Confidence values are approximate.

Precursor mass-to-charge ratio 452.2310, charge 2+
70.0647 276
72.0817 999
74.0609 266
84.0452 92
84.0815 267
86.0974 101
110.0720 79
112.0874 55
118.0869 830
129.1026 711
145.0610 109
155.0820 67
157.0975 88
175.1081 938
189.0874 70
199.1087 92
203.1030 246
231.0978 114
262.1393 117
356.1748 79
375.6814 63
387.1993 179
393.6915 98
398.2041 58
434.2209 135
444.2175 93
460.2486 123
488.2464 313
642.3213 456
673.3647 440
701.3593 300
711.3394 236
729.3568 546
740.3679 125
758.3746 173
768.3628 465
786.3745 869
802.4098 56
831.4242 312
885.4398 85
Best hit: TERTPGSGV, 0.99
Modified residues: none | Calculated mass: 902.4458 Da | Intensity explained: 79% | Protein match: [F-actin]-monooxygenase MICAL3 (MICAL3, Q7RTP6) | Neutral mass: 902.447 Da | Order taken from the database: P5-G6
Annotation: imm. P (70.0647), imm. V (72.0817), a1 (74.0609), imm. E-H2O (84.0452), imm. R-NH3 (112.0874), y1 (118.0869), internal GS (145.0610), internal PG (155.0820), y2-H2O (157.0975), y2 (175.1081), internal TP (199.1087), a2 (203.1030), b2 (231.0978), y3 (262.1393), b7-H2O++ (356.1748), b3 (387.1993), b8++ (393.6915), y5-H2O (398.2041), a4 (460.2486), b4 (488.2464), b6 (642.3213), y7 (673.3647), a7 (701.3593), b7-H2O (711.3394), b7 (729.3568), b8-H2O (768.3628), b8 (786.3745), y8 (802.4098)

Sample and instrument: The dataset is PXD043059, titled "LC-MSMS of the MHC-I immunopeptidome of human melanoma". Derived from Homo sapiens. These are peptides measured without any protease digest. Recorded on orbitrap.